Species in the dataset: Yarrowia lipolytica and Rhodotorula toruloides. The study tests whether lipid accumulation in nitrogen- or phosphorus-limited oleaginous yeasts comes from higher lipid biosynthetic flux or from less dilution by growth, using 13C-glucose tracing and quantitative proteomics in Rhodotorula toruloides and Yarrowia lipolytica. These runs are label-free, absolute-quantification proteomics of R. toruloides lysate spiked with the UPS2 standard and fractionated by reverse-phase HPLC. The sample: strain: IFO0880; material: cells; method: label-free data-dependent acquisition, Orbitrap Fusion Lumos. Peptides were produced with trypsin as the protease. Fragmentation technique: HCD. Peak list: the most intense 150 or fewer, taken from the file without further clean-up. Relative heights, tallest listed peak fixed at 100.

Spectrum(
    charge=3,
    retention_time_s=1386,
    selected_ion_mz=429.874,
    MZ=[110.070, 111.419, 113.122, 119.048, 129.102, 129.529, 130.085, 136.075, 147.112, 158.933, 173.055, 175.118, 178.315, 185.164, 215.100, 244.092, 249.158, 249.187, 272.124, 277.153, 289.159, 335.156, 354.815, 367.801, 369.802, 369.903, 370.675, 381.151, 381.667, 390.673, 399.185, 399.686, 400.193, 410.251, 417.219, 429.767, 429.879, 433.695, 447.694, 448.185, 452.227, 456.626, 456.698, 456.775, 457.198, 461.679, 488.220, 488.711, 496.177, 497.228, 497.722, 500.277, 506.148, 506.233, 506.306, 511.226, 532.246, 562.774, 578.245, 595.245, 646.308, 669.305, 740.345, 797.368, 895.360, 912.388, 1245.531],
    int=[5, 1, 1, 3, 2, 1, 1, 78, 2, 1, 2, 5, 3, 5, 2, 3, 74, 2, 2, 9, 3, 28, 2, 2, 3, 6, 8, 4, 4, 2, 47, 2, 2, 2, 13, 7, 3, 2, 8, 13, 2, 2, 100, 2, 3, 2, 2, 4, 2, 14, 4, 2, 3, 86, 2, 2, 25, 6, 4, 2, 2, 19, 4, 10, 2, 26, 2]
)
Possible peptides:
* YIVN[+0.9840]GAHDQNR 99%
Elemental formula: C54H82N18O19 | Calculated mass: 1286.6004 Da | Share of listed intensity explained: 88% | Backbone bonds with an ion: 10 of 10 | Order not fixed by the main ion series: none
Ion assignments:
y1	175.118
y2	289.159
y3	417.219
y4	532.246
y5	669.305
y5(2+)	335.156
y6	740.345
y6(2+)	370.675
y7	797.368
y7(2+)	399.185
y8	912.388
y8(2+)	456.698
y9(2+)	506.233
y10(2+)	562.774
b2	277.153
y3-NH3	400.193
y7-NH3(2+)	390.673
y8-NH3	895.360
y8-H2O(2+)	447.694
y8-NH3(2+)	448.185
y9-H2O(2+)	497.228
y9-NH3(2+)	497.722
a2	249.158
int N[+0.9840]G	173.055
int VN[+0.9840]	215.100
int DQ	244.092
int VN[+0.9840]G	272.124
int HDQ	381.151
imm H	110.070
imm Y	136.075
y7(2+) iso1	399.686
y8(2+) iso1	457.198